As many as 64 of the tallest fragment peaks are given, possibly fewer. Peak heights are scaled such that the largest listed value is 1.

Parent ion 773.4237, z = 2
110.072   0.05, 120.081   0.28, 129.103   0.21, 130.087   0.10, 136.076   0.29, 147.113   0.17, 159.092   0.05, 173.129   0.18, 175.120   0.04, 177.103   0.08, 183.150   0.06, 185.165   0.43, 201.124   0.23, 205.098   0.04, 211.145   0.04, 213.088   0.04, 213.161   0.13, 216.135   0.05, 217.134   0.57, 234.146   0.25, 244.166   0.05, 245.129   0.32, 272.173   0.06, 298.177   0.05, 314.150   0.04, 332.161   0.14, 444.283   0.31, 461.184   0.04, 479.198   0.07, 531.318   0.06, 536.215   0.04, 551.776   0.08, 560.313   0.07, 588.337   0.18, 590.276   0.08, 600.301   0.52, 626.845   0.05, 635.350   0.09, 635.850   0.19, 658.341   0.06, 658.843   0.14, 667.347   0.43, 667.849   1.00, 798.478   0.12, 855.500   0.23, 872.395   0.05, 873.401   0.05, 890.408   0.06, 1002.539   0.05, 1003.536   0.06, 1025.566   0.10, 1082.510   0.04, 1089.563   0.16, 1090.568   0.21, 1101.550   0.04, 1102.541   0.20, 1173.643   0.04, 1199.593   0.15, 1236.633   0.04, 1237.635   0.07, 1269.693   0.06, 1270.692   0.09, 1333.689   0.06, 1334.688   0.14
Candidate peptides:
1. VIPFSM[+15.9949]GPLGSPLSK, confident, 99%
Modified residues: oxidation on M6; Formula: C71H116N16O20S; Error: +3.6 ppm; Share of listed intensity explained: 44%; Backbone bonds with an ion: 11 of 14; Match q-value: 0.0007; Protein: Phosphoenolpyruvate carboxykinase, cytosolic [GTP] (PCK1, P35558); Organism: Homo sapiens; Measured neutral mass: 1544.833 Da; Peptide ends: one end was not made by the enzyme
Annotated peaks: immonium F = 120.081; y1-H2O = 129.103; y1-NH3 = 130.087; y1 = 147.113; a2 = 185.165; b2 = 213.161; y2-H2O = 216.135; y2 = 234.146; internal SPL = 298.177; internal PFS-H2O = 314.150; internal PFS = 332.161; y4 = 444.283; internal PFSM[+15.9949] = 479.198; y5 = 531.318; y6 = 588.337; y13-CH4SO²⁺ = 635.350; y13-H2O²⁺ = 658.341; y13²⁺ = 667.347; y8 = 798.478; y9 = 855.500; y10 = 1002.539; y10+i = 1003.536; y11-CH4SO = 1025.566; y11 = 1089.563; y11+i = 1090.568; y12 = 1236.633; y13-CH4SO = 1269.693; y13 = 1333.689

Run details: The biological source of the sample is Homo sapiens. Cleavage enzyme: trypsin. These are HCD spectra acquired on Q Exactive.